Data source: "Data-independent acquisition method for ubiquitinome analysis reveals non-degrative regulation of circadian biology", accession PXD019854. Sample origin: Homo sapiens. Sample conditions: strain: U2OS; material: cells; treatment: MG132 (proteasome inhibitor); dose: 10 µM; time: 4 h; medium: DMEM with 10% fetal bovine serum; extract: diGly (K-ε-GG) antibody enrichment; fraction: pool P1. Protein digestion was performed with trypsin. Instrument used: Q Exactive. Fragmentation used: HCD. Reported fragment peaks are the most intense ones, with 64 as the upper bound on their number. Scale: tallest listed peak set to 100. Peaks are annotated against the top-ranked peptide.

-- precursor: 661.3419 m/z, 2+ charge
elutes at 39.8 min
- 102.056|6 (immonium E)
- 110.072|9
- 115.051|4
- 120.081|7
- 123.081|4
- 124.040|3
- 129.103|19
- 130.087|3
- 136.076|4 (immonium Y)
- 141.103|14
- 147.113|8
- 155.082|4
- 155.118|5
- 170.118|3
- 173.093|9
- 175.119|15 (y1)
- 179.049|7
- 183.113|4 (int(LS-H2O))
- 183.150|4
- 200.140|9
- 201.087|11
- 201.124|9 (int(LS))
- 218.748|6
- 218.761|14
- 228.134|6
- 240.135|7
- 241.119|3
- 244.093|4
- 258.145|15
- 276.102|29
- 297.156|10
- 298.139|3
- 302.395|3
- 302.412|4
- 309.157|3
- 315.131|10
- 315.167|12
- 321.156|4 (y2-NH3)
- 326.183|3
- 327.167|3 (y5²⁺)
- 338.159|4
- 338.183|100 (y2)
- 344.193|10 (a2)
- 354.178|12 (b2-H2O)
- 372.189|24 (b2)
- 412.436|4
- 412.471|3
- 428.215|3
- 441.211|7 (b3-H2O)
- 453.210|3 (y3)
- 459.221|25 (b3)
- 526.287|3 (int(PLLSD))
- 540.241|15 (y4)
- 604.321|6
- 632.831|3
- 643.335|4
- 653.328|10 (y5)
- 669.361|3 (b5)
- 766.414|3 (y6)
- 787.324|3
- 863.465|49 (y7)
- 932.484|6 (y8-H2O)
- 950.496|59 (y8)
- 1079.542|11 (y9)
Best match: K(gg)ESPLLSDYR
Est. probability: 0.99
Mods: a diglycine remnant of ubiquitin on K1; Molecular formula: C57H92N16O20; Calculated mass: 1320.6674 Da; Error: +1.4 ppm; Bond coverage: 9 of 9; Source protein: Retrotransposon Gag-like protein 8B (RTL8B, Q17RB0); Protein positions: 86-95; Protein's organism: Homo sapiens; Precursor neutral mass: 1320.669 Da; Residues whose order the peaks leave open: none